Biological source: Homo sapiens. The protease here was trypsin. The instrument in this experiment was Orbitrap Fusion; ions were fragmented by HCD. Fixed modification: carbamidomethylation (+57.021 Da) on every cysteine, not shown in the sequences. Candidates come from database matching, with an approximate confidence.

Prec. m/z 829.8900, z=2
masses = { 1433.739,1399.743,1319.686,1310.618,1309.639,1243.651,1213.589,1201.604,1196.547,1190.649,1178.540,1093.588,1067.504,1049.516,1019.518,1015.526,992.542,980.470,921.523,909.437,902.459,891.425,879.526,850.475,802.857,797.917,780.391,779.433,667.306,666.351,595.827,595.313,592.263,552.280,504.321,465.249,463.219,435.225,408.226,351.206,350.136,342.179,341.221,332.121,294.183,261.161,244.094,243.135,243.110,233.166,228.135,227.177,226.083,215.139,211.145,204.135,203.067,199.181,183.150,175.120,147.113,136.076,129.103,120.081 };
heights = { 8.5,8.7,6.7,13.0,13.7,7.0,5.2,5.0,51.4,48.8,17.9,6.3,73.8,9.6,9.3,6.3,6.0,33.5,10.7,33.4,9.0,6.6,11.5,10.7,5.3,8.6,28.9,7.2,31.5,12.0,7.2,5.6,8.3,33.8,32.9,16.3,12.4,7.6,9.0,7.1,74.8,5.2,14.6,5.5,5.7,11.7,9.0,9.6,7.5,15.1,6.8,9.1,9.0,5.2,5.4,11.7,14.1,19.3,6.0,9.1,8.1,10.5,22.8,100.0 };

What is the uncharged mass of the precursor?
Multiplying (m/z − 1.00728) by 2 gives a neutral mass of 1657.765 Da.

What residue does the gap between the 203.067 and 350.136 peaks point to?
The spacing comes out at 147.069. That corresponds to phenylalanine (F), residue mass 147.068.

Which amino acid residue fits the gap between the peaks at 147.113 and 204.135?
The gap comes to 57.022. The residue that fits is glycine (G), residue mass 57.021.

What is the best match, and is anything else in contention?
SDFLESAELDSGGFGK
Reliability: 99%

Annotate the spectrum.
[(120.081, "F immonium"), (129.103, "y1-H2O"), (147.113, "y1"), (203.067, "b2"), (204.135, "y2"), (215.139, "internal-LE-CO"), (233.166, "internal-FL-CO"), (243.135, "internal-LE"), (261.161, "internal-FL"), (332.121, "b3-H2O"), (350.136, "b3"), (351.206, "y3"), (408.226, "y4"), (435.225, "a4"), (463.219, "b4"), (465.249, "y5"), (552.280, "y6"), (592.263, "b5"), (667.306, "y7"), (780.391, "y8"), (891.425, "y9-H2O"), (909.437, "y9"), (980.470, "y10"), (1067.504, "y11"), (1178.540, "y12-H2O"), (1196.547, "y12"), (1309.639, "y13")]